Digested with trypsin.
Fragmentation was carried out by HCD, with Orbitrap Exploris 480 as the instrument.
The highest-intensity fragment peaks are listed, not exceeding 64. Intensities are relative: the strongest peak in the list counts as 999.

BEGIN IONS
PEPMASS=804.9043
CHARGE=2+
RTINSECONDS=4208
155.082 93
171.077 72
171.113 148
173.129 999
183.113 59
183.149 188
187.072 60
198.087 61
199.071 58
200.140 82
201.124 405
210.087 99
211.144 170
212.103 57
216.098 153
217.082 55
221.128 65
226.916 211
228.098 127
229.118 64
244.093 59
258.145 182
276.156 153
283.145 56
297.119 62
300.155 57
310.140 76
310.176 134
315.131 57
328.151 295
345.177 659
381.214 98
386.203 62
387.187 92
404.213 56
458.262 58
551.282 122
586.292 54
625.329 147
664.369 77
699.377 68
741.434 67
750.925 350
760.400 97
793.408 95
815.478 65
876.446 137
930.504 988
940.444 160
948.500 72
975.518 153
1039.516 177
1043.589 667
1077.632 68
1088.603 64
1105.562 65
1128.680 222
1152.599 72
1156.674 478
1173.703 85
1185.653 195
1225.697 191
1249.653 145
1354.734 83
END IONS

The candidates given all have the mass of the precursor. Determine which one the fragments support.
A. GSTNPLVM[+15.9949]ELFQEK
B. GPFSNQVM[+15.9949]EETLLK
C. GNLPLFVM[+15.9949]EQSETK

Final answer: A, GSTNPLVM[+15.9949]ELFQEK.

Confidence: 99%
Fragment ions:
ion	m/z
b3-H2O+	228.098
y2-H2O+	258.145
y2+	276.156
y3-H2O+	386.203
y3-NH3+	387.187
y3+	404.213
y4+	551.282
y10++	625.329
y5+	664.369
y6+	793.408
y7-CH4SO+	876.446
y7+	940.444
y8-CH4SO+	975.518
y8+	1039.516
y9-CH4SO+	1088.603
y9+	1152.599
y10-CH4SO+	1185.653
y10+	1249.653